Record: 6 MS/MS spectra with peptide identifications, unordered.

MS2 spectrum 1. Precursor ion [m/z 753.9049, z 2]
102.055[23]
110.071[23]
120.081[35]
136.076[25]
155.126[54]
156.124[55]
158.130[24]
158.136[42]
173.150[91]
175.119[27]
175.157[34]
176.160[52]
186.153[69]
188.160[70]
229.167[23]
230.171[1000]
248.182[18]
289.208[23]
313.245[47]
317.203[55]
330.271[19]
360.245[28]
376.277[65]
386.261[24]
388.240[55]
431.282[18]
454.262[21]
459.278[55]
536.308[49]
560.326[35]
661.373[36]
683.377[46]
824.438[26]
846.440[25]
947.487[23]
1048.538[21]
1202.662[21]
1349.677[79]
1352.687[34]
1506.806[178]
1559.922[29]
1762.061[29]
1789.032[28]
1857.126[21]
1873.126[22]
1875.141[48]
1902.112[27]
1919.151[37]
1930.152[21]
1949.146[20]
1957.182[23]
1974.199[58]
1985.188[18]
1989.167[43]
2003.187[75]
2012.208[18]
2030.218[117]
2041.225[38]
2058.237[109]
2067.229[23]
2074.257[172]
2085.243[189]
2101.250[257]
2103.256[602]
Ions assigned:
376.277  y1 +K(tmt)
536.308  y2 +C(cam)
683.377  y3 +F
846.440  y4 +Y
947.487  y5 +T
1048.538  y6 +T
317.203  b1 +(tmt)-S
388.240  b2 +A
459.278  b3 +A
560.326  b4 +T
661.373  b5 +T
824.438  b6 +Y
289.208  a1
360.245  a2
431.282  a3
1506.806  precursor
120.081  imm(F)
136.076  imm(Y)
230.171  tag ion
First choice: (tmt)-SAATTYFC(cam)K(tmt)
P(correct): 90%
Formula: C62[13C]8H109N13[15N]2O19S; Calculated mass: 1505.7954 Da; Bond coverage: 8 of 8; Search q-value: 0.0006; Observed mass: 1505.795 Da; Order not shown by the fragments: none

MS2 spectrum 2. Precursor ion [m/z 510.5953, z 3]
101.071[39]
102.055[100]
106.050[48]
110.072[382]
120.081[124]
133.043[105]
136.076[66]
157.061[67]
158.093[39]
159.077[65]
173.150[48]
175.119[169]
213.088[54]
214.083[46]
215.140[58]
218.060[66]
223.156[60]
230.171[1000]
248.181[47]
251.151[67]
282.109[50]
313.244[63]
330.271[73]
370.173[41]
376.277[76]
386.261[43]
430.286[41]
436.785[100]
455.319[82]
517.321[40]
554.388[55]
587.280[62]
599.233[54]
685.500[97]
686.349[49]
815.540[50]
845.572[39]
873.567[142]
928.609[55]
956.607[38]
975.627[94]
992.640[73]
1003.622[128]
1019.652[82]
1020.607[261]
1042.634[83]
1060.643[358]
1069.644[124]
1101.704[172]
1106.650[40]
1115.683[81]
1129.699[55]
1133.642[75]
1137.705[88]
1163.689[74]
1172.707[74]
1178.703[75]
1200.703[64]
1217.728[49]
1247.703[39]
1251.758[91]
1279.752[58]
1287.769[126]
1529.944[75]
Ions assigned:
106.050  y1 +S
430.286  b2 +(tmt)-LS
517.321  b3 +S
1003.622  b5 +EK(tmt)
1060.643  b6 +G
1042.634  b6-H2O
1200.703  b8-CH4SO
975.627  a5
102.055  imm(E)
133.043  imm(C(cam))
230.171  tag ion
First choice: (tmt)-LSSEK(tmt)GM(ox)GC(cam)S
P(correct): 90%
Formula: C56[13C]8H110N14[15N]2O22S2; Calculated mass: 1528.7631 Da; Bond coverage: 5 of 9; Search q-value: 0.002; Observed mass: 1528.764 Da; Order not shown by the fragments: L1-S2, E4-K5, M7-C9

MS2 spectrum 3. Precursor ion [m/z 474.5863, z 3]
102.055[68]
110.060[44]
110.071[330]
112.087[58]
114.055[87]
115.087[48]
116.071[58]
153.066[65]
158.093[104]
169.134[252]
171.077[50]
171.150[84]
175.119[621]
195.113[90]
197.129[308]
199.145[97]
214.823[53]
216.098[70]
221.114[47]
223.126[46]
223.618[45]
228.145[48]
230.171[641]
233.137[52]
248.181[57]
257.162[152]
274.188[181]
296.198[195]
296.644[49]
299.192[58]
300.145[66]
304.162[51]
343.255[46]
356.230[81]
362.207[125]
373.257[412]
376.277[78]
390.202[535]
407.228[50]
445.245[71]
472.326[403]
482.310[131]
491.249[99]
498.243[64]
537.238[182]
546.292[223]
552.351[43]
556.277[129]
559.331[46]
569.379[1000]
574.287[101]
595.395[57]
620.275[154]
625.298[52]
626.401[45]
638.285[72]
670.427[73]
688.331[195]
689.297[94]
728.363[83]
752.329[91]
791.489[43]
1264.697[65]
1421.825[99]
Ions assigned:
175.119  y1 +R
274.188  y2 +V
373.257  y3 +V
472.326  y4 +V
569.379  y5 +P
670.427  y6 +T
390.202  b1 +(tmt)-C(cam)
537.238  b2 +M(ox)
638.285  b3 +T
752.329  b4 +N
158.093  y1-NH3
257.162  y2-NH3
356.230  y3-NH3
552.351  y5-NH3
574.287  b3-CH4SO
620.275  b3-H2O
688.331  b4-CH4SO
362.207  a1
169.134  int. PV-CO
171.150  int. VV-CO
197.129  int. PV
199.145  int. VV
216.098  int. TN
296.198  int. PVV
112.087  imm(R-NH3)
230.171  tag ion
First choice: (tmt)-C(cam)M(ox)TNTPVVVR
P(correct): 99%
Formula: C56[13C]4H105N16[15N]O18S2; Calculated mass: 1420.7369 Da; Bond coverage: 9 of 9; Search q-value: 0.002; Observed mass: 1420.737 Da; Order not shown by the fragments: none

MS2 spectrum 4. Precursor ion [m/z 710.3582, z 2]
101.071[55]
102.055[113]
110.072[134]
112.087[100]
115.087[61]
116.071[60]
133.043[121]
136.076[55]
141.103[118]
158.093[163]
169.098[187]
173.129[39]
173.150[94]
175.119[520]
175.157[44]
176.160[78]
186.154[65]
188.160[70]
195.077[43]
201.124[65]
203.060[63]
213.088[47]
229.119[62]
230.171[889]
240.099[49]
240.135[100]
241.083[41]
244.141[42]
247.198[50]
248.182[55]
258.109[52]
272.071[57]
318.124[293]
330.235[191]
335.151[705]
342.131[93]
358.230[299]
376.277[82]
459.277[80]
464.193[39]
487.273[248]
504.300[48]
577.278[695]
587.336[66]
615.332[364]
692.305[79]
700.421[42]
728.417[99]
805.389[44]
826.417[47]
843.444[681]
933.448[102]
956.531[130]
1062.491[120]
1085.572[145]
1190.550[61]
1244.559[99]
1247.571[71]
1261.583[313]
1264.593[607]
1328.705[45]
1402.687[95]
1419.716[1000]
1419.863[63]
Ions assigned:
175.119  y1 +R
335.151  y2 +C(cam)
464.193  y3 +E
577.278  y4 +L
692.305  y5 +D
805.389  y6 +I
933.448  y7 +Q
1062.491  y8 +E
358.230  b1 +(tmt)-Q
487.273  b2 +E
615.332  b3 +Q
728.417  b4 +I
843.444  b5 +D
956.531  b6 +L
1085.572  b7 +E
158.093  y1-NH3
318.124  y2-NH3
826.417  b5-NH3
330.235  a1
459.277  a2
587.336  a3
700.421  a4
1419.716  precursor
201.124  int. ID-CO
229.119  int. ID
240.099  int. EQ-H2O
258.109  int. EQ
101.071  imm(Q)
102.055  imm(E)
112.087  imm(R-NH3)
133.043  imm(C(cam))
230.171  tag ion
First choice: (tmt)-QEQIDLEC(cam)R
P(correct): 99%
Formula: C55[13C]4H99N16[15N]O21S; Calculated mass: 1418.7027 Da; Bond coverage: 8 of 8; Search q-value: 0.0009; Observed mass: 1418.702 Da; Order not shown by the fragments: none

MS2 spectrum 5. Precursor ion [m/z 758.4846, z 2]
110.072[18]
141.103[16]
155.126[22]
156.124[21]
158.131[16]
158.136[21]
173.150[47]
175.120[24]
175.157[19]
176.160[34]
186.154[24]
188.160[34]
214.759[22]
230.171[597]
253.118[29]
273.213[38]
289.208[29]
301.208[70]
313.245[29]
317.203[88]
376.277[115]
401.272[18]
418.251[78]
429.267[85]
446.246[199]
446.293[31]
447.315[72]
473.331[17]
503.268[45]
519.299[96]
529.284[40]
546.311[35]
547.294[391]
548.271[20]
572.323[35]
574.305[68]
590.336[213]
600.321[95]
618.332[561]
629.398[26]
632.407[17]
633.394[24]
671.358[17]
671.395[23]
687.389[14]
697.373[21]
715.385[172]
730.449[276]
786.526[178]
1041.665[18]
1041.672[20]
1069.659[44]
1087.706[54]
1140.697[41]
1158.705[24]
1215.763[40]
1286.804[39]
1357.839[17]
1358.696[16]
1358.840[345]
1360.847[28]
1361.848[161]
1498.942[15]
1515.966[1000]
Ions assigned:
376.277  y1 +K(tmt)
447.315  y2 +A
633.394  y3 +W
730.449  y4 +P
1087.706  y5 +K(tmt)
1215.763  y6 +Q
301.208  b1 +(tmt)-A
429.267  b2 +Q
786.526  b3 +K(tmt)
1069.659  b5 +PW
1140.697  b6 +A
273.213  a1
401.272  a2
1041.665  a5
1515.966  precursor
230.171  tag ion
First choice: (tmt)-AQK(tmt)PWAK(tmt)
P(correct): 99%
Formula: C63[13C]12H121N14[15N]3O15; Calculated mass: 1514.9542 Da; Bond coverage: 6 of 6; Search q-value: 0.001; Observed mass: 1514.955 Da; Order not shown by the fragments: none

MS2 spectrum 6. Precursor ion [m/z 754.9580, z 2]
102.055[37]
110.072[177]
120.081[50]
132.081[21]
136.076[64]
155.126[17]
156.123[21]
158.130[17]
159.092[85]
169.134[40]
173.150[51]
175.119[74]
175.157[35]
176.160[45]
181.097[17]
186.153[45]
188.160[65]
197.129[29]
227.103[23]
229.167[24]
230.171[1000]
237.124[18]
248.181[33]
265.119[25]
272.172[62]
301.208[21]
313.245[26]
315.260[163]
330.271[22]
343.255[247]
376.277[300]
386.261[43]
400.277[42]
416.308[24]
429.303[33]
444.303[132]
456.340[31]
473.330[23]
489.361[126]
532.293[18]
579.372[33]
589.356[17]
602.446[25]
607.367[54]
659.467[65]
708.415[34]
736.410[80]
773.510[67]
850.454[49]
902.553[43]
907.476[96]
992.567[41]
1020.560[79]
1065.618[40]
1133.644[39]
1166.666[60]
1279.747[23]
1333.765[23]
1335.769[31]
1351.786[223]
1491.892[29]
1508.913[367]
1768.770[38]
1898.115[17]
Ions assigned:
376.277  y1 +K(tmt)
489.361  y2 +L
602.446  y3 +L
659.467  y4 +G
773.510  y5 +N
902.553  y6 +E
1065.618  y7 +Y
1166.666  y8 +T
343.255  b1 +(tmt)-L
444.303  b2 +T
607.367  b3 +Y
736.410  b4 +E
850.454  b5 +N
907.476  b6 +G
1020.560  b7 +L
1133.644  b8 +L
589.356  b3-H2O
315.260  a1
416.308  a2
579.372  a3
708.415  a4
992.567  a7
1508.913  precursor
102.055  imm(E)
136.076  imm(Y)
230.171  tag ion
First choice: (tmt)-LTYENGLLK(tmt)
P(correct): 99%
Formula: C64[13C]8H119N13[15N]2O19; Calculated mass: 1507.9016 Da; Bond coverage: 8 of 8; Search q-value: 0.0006; Observed mass: 1507.901 Da; Order not shown by the fragments: none

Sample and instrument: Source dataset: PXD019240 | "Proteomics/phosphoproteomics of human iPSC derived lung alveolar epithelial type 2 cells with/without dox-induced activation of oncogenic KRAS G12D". The analysed material came from Homo sapiens. Human iPSC-derived alveolar epithelial type 2 cells (iAEC2s) engineered with a doxycycline-inducible oncogenic KRAS G12D cassette were used to model the earliest events of lung adenocarcinoma initiation. Dox-exposed and vehicle-exposed cells were compared by TMT-labelled deep proteomics and phosphoproteomics; all eight samples were pooled in one TMT set, so every run holds both conditions. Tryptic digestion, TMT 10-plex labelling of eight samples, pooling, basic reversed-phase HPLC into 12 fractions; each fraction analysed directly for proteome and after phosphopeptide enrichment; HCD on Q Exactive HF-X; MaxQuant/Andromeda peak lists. Digest: trypsin. Recorded on Q Exactive HF-X. Fragment peaks have been charge-reduced to 1+ wherever their charge could be determined.